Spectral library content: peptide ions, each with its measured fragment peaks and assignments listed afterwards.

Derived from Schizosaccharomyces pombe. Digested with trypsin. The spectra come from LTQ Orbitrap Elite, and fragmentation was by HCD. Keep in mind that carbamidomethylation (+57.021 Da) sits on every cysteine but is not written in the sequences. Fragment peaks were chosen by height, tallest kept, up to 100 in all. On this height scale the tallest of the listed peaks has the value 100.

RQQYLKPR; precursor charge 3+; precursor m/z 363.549
120.080 7
129.102 59
135.833 2
136.076 99 imm Y
136.589 3 y2++
154.537 2
157.107 3 y1-H2O+
158.964 4
160.047 2
162.118 2
170.817 2
174.515 3
175.119 18 y1+
175.484 3
192.123 7 y3-NH3++
193.119 5
200.636 3 y3++
207.116 14 b3++
221.042 2
221.724 3
236.060 3
255.144 7 y2-NH3+
256.072 3
257.178 11 y4++
264.129 2
264.155 3
266.138 12
268.929 10
269.926 5
270.889 3
272.171 96 y2+
274.651 18
285.167 17 b2+
287.937 5
288.648 5 b4++
293.175 2
302.192 16
336.859 2
338.714 5 y5++
339.531 5
343.865 6
344.200 7
348.547 3
348.880 6
357.544 4 parent-H2O+++
357.874 64 parent-NH3+++
383.236 6 y3-NH3+
385.233 4 a3+
398.230 3
398.739 3
398.850 10
400.266 91 y3+
413.225 100 b3+
416.860 21
431.242 3
434.875 4
466.769 3 y7++
470.769 3
488.479 3
513.350 65 y4+
515.294 9
548.289 8
553.666 3
559.258 6 b4-NH3+
576.287 60 b4+
587.780 3
587.967 3
602.127 3
649.200 3
661.372 14
672.336 3
676.408 19 y5+
689.373 34 b5+
694.863 3
696.885 3
798.199 3
804.463 3
952.589 3
1024.868 3
1103.258 3
Conf.: 0.99

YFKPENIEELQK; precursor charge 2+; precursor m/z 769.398
120.080 1 imm F
122.172 4
122.284 2
129.102 76 y1-H2O+
130.086 2 y1-NH3+
136.075 4 imm Y
147.113 6 y1+
242.150 1 int LQ
257.162 2 y2-H2O+
258.144 3 y2-NH3+
275.171 4 y2+
276.170 11 int FK
283.144 21 a2+
311.139 13 b2+
388.255 3 y3+
439.233 8 b3+
517.298 4 y4+
536.289 2 b4+
550.286 4 y9++
575.776 2 b9++
605.328 1 y10-H2O++
605.820 2 y10-NH3++
606.323 2 y10-NH3++ isotope
614.332 42 y10++
646.341 2 y5+
687.867 4 y11++
696.353 1
712.313 2 int PENIEE
759.425 1 y6+
760.390 2 parent-H2O++
760.886 5 parent-NH3++
764.141 1
825.399 3
873.456 3
874.472 1
892.448 2 b7+
953.461 3
1002.513 3 y8+
1021.495 2 b8+
1081.556 2 y9-H2O+
1082.543 3 y9-NH3+
1099.561 100 y9+
1099.741 1
1150.550 3 b9+
1227.657 8 y10+
1263.622 4 b10+
1391.665 4
Conf.: 0.99

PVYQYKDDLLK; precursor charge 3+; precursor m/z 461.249
129.102 54 y1-H2O+
130.086 34 y1-NH3+
136.075 31 imm Y
147.113 57 y1+
169.133 86 a2+
181.097 9
197.128 40 b2+
199.181 1 int LL-CO
201.124 1 int DL-CO
227.177 1 int LL
229.119 2 int DL
230.632 2
231.061 1 int DD
235.144 13 int VY-CO
242.188 2 y2-H2O+
260.197 15 y2+
263.138 7 int VY
264.137 2
275.102 3
292.129 19 int YQ
292.165 4 int YK
344.144 7 int DDL
357.706 2 y6-NH3++
360.191 9 b3+
366.217 3 y6++
373.281 15 y3+
377.218 4
390.207 1 b6++
391.196 6 int VYQ
420.225 1 int QYK
447.711 4
452.708 2
454.229 2
455.192 3 int YQY
455.247 3 parent-H2O+++
455.575 7 parent-NH3+++
457.229 2 int DDLL
472.239 5 int KDDL
488.249 18 b4+
488.307 8 y4+
502.773 8 y8-H2O++
503.268 13 y8-NH3++
504.264 3
505.234 25 b8++
511.777 9 y8++
522.217 2 int YKDD
538.773 1
539.262 2
547.779 17
554.259 1 int VYQY
561.776 13 b9++
575.791 6
584.799 3 y9-NH3++
585.315 4
593.310 100 y9++
595.808 2
603.334 34 y5+
604.328 17
606.292 2
607.309 1
613.368 1
618.319 1 b10++
618.821 2
623.316 3 a5+
627.330 3
627.826 3
634.832 2
635.302 5
642.845 70 y10++
651.311 9 b5+
652.323 3
657.345 2
698.311 2
720.390 2
731.430 15 y6+
748.385 5
763.353 2
779.407 2 b6+
813.338 8
876.448 2
894.495 28 y7+
896.480 3
898.426 4
912.407 4
913.399 2
926.425 9
991.436 2
1004.522 2
1005.529 6 y8-NH3+
1006.514 2
1009.460 6 b8+
1011.507 4
1022.550 10 y8+
1025.505 4
1026.491 1
1039.506 5
1094.549 2 a9+
1122.542 12 b9+
1138.564 2
1185.599 2
Conf.: 0.99